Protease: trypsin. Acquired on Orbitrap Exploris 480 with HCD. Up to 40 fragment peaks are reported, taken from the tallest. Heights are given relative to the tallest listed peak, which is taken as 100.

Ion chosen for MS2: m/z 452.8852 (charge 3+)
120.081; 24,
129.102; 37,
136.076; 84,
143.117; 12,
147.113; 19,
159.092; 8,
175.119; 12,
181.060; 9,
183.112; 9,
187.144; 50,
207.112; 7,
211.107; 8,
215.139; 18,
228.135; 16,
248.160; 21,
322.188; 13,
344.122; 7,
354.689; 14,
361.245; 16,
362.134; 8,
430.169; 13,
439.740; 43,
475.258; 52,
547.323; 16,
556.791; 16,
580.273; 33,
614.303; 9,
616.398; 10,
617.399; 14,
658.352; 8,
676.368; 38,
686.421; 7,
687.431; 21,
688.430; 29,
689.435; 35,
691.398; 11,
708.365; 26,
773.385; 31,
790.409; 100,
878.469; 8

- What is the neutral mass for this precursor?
  Neutral mass: 1355.634 Da; formula: (m/z − 1.00728) × 3.

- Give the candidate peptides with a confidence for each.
  EDYAGLKEEFR, firm, 99%

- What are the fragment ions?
  m/z 136.076: Y immonium
m/z 475.258: y8^2+
m/z 439.740: y7^2+
m/z 580.273: y4
m/z 708.365: y5
m/z 120.081: F immonium
m/z 556.791: y9^2+
m/z 354.689: y5^2+
m/z 322.188: y2
m/z 175.119: y1
m/z 614.303: y10^2+
m/z 878.469: y7
Looks chimeric with: INEWLTK (2+, m/z 452.25): y1 147.113, b2 228.135, y2 248.160, y3 361.245, y4 547.323, y5 676.368, y6 790.409